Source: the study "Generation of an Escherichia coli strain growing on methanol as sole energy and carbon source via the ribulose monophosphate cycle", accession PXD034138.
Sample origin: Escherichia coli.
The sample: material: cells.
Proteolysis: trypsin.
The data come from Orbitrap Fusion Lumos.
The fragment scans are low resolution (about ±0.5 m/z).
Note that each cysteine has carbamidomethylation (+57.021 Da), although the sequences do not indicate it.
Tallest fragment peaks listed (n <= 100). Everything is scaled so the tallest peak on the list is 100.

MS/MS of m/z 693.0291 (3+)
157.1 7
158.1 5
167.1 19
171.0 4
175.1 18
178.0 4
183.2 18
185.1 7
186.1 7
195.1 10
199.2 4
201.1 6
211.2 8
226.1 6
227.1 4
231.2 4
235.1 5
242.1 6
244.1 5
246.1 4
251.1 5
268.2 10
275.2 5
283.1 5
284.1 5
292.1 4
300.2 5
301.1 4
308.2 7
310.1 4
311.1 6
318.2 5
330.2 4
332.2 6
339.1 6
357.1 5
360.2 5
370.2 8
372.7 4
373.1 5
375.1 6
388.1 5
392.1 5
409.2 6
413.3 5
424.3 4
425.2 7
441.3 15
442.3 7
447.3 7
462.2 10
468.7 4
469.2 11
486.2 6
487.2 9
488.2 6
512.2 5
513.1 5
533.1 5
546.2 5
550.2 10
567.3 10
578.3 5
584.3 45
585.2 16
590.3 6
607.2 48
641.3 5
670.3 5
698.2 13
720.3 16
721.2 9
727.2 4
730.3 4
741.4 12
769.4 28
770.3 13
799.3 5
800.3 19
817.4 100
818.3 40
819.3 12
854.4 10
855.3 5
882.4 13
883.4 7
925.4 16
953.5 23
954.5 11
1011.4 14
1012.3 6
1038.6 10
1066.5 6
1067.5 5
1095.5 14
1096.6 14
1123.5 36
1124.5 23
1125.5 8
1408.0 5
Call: RVNVN(deam)GGAIALGHPIGASGCR
Certainty: very high, 99%
Chemical formula: C86H145N31O27S
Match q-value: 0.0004
Source protein: Probable acetyl-CoA acetyltransferase (yqeF, Q46939)
Location: 336-356
Protein's organism: Escherichia coli
Precursor neutral mass: 2076.065 Da
What each peak is: {"817.4": "y8", "607.2": "y6", "584.3": "b5", "818.3": "y8 isotope", "1123.5": "b12", "769.4": "b8", "953.5": "b10", "800.3": "y8-NH3 or b17 2+", "175.1": "y1", "585.2": "b5 isotope", "720.3": "y7", "1011.4": "y10", "882.4": "b9", "770.3": "b8 isotope", "698.2": "b7", "741.4": "a8", "469.2": "b4", "954.5": "y9", "567.3": "b5-NH3", "854.4": "y18 2+ or a9", "550.2": "y5", "462.2": "y4-NH3", "721.2": "y7 isotope", "370.2": "b3", "157.1": "y1-H2O", "883.4": "b9 isotope", "1066.5": "b11", "1012.3": "y10 isotope", "375.1": "y3-NH3", "799.3": "y8-H2O", "1067.5": "b11 isotope", "641.3": "b6", "392.1": "y3", "235.1": "b4 2+"}